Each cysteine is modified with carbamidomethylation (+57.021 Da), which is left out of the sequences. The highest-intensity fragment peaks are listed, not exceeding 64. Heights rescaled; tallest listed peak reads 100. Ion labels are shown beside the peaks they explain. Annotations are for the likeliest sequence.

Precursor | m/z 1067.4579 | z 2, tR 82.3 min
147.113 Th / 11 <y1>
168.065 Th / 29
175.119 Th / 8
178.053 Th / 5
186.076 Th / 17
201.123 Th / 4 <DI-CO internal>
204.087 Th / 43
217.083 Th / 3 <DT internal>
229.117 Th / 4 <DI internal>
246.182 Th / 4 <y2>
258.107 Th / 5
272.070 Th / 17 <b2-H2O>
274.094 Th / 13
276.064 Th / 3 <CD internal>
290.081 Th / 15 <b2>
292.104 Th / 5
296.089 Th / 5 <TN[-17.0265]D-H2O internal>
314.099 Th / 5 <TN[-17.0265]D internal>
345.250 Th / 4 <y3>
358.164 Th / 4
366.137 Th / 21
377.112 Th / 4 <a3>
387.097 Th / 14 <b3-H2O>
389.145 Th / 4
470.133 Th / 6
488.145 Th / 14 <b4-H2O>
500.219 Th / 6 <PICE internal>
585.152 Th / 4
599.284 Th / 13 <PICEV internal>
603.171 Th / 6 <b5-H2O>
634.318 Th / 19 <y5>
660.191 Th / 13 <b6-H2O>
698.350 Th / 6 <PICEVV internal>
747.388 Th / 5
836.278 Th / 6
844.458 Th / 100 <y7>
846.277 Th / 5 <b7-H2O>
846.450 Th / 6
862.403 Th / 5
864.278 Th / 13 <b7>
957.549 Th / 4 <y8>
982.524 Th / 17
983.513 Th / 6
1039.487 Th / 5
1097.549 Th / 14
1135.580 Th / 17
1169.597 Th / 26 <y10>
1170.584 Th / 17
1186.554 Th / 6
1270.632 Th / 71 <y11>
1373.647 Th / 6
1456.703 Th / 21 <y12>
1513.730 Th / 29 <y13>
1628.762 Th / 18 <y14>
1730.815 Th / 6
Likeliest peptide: ECDTDGWTN[-17.0265]DIPICEVVK
Match confidence: 75%
Alternative assignments: anything else, probability 25%
Precursor neutral mass: 2132.901 Da

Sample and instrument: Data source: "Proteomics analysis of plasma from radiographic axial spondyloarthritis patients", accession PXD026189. The sample originates from Homo sapiens. Conditions of this sample: material: depleted plasma; time: baseline; treatment: none (pre-treatment); clinical group: axial spondyloarthritis, non-responder. enzyme=trypsin. For these measurements the instrument was Q Exactive HF.